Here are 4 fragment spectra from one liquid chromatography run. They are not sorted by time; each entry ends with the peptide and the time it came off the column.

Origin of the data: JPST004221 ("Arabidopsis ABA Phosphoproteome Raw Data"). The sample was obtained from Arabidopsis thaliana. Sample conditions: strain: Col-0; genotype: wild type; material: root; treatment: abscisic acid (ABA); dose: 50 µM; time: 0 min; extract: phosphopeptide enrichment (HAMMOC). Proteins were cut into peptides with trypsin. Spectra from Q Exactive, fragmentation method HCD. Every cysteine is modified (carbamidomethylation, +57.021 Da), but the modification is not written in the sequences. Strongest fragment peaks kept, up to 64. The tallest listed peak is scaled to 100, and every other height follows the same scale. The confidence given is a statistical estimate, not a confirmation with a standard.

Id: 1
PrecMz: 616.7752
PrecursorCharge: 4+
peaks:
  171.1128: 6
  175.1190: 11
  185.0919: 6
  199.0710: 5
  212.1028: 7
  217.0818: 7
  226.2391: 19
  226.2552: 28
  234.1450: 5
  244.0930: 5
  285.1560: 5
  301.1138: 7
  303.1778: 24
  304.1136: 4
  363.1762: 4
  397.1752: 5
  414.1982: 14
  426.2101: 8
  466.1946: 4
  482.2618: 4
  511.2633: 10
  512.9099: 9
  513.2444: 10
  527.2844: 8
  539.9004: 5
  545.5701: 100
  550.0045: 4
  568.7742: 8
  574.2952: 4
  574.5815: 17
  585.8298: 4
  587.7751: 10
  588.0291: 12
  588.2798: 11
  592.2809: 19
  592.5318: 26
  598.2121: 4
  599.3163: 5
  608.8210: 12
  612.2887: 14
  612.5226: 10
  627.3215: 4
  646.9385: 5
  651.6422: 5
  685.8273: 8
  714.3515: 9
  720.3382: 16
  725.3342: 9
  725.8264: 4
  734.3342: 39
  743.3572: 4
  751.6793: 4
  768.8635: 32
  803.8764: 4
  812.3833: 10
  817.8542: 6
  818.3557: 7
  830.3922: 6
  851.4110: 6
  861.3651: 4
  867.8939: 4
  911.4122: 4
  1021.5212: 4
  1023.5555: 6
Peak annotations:
b2 171.1128
y1 175.1190
internal SP 185.0919
internal SE-H2O 199.0710
internal SE 217.0818
internal NE 244.0930
b3 285.1560
internal GNE 301.1138
internal SES 304.1136
b4-NH3 397.1752
b4 414.1982
y7^2 426.2101
y9^2 511.2633
b5 527.2844
y14^3 545.5701
y10^2 568.7742
y15^3 574.5815
prec-H3PO4^4 592.2809
prec-H3PO4^4 M+1 592.5318
y11^2 612.2887
prec-NH3^4 612.5226
y5 627.3215
y12^2 685.8273
y6 714.3515
y13-H3PO4^2 720.3382
b7 743.3572
y14-H3PO4^2 768.8635
b8-H2O 812.3833
y14^2 817.8542
y14^2 M+1 818.3557
b8 830.3922
y7 851.4110
y15^2 861.3651
y9 1021.5212
Match: LGNELSESPS(ph)FSDGLHSSEHVR (confidence 98%)
Elution time: 65.9 minutes

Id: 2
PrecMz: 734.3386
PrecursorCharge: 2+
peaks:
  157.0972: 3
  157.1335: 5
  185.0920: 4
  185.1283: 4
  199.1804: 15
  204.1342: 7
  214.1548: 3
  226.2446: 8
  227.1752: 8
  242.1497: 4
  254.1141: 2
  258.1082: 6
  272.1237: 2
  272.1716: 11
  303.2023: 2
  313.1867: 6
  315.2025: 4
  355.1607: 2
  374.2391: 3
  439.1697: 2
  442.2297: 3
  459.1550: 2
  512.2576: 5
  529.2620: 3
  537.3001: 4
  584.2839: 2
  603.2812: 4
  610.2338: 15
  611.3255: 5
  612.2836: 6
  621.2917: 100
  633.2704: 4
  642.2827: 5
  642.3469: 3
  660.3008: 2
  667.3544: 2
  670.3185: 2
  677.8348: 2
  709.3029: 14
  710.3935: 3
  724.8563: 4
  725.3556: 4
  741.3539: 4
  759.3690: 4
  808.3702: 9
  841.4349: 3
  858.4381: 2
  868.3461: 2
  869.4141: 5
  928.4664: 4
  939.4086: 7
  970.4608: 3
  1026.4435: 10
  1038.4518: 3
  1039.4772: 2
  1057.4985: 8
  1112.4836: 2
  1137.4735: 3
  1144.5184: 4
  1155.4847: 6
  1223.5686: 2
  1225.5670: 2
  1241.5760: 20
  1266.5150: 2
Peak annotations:
a2 157.1335
b2 185.1283
y2 272.1716
b3 313.1867
y3 439.1697
b4 442.2297
y5-H3PO4 512.2576
b5 529.2620
y5 610.2338
y6-H3PO4 611.3255
y11-H2O^2 633.2704
b6 660.3008
y6 709.3029
y7-H3PO4 710.3935
b7-H2O 741.3539
b7 759.3690
y7 808.3702
y8-H3PO4 841.4349
b8 858.4381
y9-H3PO4 928.4664
y8 939.4086
y9 1026.4435
y10-H2O 1137.4735
y10 1155.4847
y11-NH3 1266.5150
Match: ALQESMVVGNS(ph)PR (confidence 99%)
Elution time: 53.1 minutes

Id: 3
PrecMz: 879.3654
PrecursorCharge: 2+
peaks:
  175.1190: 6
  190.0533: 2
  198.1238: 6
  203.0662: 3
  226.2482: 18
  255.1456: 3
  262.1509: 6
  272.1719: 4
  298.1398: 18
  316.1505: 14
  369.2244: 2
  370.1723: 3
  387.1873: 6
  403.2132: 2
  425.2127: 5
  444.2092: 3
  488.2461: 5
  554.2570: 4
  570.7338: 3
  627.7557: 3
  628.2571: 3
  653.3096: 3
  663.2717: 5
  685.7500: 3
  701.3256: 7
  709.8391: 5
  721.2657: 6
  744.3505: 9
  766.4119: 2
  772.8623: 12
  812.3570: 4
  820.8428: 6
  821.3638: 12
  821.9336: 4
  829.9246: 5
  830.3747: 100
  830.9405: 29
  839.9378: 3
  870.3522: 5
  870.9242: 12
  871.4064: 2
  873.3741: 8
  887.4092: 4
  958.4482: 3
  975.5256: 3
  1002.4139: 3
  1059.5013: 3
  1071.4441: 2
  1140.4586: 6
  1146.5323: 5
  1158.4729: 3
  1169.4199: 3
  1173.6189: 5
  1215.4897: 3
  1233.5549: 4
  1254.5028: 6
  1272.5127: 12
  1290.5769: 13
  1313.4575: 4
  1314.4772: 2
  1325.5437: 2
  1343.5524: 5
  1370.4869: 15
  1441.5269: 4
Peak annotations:
y1 175.1190
y2-NH3 255.1456
y2 272.1719
b4-H3PO4 370.1723
y3 403.2132
y5 653.3096
y13-NH3^2 701.3256
y13^2 709.8391
y14-H3PO4^2 744.3505
y15-H3PO4^2 772.8623
prec-H3PO4^2 830.3747
prec-H2O^2 870.3522
y7 887.4092
y8 958.4482
y9 1059.5013
y10 1146.5323
y11 1233.5549
y12 1290.5769
Match: DGS(ph)KGSSTASFSYMPR (confidence 99%)
Elution time: 58.4 minutes

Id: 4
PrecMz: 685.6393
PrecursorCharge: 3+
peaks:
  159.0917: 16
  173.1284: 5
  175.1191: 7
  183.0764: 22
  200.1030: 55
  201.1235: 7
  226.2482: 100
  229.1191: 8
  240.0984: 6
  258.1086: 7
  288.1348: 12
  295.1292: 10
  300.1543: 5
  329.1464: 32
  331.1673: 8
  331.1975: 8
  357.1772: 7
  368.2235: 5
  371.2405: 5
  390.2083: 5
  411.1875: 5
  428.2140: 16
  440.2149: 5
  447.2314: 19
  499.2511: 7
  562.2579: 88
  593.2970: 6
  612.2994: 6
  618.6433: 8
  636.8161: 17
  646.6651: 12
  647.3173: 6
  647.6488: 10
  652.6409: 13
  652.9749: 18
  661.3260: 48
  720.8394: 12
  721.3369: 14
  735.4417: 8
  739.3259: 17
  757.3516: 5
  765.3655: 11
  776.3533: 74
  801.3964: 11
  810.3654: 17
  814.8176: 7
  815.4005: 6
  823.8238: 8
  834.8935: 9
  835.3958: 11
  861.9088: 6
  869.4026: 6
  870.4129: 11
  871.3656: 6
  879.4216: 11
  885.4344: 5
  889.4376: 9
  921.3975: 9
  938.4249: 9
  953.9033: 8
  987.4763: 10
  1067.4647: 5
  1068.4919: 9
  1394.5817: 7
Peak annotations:
internal SL-CO 173.1284
y1 175.1191
b2-NH3 183.0764
b2 200.1030
internal SL 201.1235
internal EV 229.1191
internal QE-H2O 240.0984
internal QE 258.1086
internal EVA 300.1543
b3 329.1464
y6^2 331.1673
internal QEV 357.1772
y3 390.2083
b4-NH3 411.1875
b4 428.2140
y4 447.2314
b5 499.2511
y5 562.2579
y11-H3PO4^2 593.2970
y12-H3PO4^2 636.8161
prec-H3PO4^3 652.9749
y6 661.3260
y15-H3PO4^2 765.3655
y7 776.3533
y17-H3PO4^2 879.4216
b9 885.4344
y8 889.4376
b11-H3PO4 1068.4919
b13 1394.5817
Match: AQEVAADSLS(ph)NLDVDGQSR (confidence 95%)
Elution time: 73.0 minutes